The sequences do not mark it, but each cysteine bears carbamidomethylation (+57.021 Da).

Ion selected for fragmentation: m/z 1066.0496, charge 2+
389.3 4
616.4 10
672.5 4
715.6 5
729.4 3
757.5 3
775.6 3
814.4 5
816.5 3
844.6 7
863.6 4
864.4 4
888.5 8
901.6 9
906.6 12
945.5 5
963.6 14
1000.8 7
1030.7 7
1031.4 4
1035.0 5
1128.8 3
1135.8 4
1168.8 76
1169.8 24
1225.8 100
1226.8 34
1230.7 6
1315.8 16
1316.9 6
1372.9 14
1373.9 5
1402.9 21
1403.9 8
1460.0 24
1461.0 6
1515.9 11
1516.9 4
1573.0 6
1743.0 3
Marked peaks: no assignments
ID: unidentified
Precursor neutral mass: 2130.085 Da

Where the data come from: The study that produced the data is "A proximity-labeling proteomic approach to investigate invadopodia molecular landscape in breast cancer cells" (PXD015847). The material is from Homo sapiens. The enzyme used for digestion was trypsin. The spectra were recorded on LTQ Orbitrap Velos. Fragment tolerance: 0.5 m/z.